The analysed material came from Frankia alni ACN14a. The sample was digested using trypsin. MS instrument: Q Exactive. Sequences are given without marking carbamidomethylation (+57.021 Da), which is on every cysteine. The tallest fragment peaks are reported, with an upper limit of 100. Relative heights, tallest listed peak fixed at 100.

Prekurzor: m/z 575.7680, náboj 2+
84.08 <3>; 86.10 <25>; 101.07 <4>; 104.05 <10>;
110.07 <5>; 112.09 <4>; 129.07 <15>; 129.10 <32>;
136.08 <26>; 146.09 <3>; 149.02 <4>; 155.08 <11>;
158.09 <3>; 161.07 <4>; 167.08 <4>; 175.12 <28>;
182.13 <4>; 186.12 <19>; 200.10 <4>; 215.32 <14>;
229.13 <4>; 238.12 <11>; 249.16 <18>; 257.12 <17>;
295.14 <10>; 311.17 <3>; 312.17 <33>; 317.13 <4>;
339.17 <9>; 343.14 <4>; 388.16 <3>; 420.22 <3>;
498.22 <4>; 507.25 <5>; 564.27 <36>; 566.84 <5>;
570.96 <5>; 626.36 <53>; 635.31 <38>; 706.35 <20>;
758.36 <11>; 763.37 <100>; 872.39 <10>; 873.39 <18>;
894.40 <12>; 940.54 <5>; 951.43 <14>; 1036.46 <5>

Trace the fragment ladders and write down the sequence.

Precursor (2+) at m/z 575.7680: neutral mass 1149.521 Da.

Series: y; read from: C-terminus; start: water plus a proton (19.018):
y1 175.12: +156.10 = R
y ion 420.22: +245.10 = tentatively M + N, order unknown
y ion 507.25: +87.03 = S
y ion 564.27: +57.02 = G
y ion 635.31: +71.04 = A
y ion 706.35: +71.04 = A
y ion 763.37: +57.02 = G
y ion 894.40: +131.03 = M
y ion 951.43: +57.03 = G
From the final y ion to the full peptide (MH+): 199.10 = tentatively A + Q, order unknown

b ions: N-terminus first, starting mass one proton (1.007):
b ion 129.07: +128.06 = tentatively Q, or A + G, order unknown
b ion 200.10: +71.03 = A
b ion 257.12: +57.02 = G
b ion 388.16: +131.04 = M

So far the sequence reads [128.06 Da]AGMGAAGS[245.10 Da]R, with masses in place of the unread parts.

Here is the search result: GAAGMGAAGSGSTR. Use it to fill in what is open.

Gap 128.06 -> GA (128.059)
Gap 245.10 -> GST (245.101)
Peptide mass: 1149.520 Da (calculated).

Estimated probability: 99%
What each peak is: y1 = 175.12, y4 = 420.22, y5 = 507.25, y6 = 564.27, y7 = 635.31, y8 = 706.35, y9 = 763.37, y10 = 894.40, y11 = 951.43, b2 = 129.07, b3 = 200.10, b4 = 257.12, b5 = 388.16, y1-NH3 = 158.09, b7-H2O = 498.22, a2 = 101.07, a4 = 229.13, internal-AGMG = 317.13, imm(M) = 104.05, imm(R-NH3) = 112.09